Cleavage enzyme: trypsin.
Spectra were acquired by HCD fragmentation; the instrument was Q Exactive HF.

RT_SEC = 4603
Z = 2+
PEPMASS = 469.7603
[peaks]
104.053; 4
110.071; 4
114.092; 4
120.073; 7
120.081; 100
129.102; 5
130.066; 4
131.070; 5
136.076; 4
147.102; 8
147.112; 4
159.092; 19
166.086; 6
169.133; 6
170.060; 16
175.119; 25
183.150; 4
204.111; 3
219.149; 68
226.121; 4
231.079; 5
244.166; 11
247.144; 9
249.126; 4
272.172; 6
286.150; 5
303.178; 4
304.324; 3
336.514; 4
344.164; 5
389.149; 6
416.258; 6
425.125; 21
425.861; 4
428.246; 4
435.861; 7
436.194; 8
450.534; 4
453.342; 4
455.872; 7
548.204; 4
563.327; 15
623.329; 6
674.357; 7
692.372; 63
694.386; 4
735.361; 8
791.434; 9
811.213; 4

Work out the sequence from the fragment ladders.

At charge 2+, a precursor m/z of 469.7603 gives a neutral mass of 937.506 Da.

y-ion ladder, read starting at the C-terminus, from H2O plus a proton (19.018):
y1 175.119: +156.101 = R
y2 303.178: +128.059 = Q
y3 416.258: +113.080 = L/I
y4 563.327: +147.069 = F
y5 692.372: +129.045 = E
y6 791.434: +99.062 = V
How far from the last y ion to MH+? 147.08 = F

Record: peptide FVEFLQR, matched; mass 937.502 Da, calculated. Caveat: nothing in these steps tells L from I.

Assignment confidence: confident
Labelled peaks: imm. F at 120.081, y1 at 175.119, a2 at 219.149, b2 at 247.144, y2-NH3 at 286.150, y2 at 303.178, y3 at 416.258, y4 at 563.327, y5-H2O at 674.357, y5 at 692.372, y6 at 791.434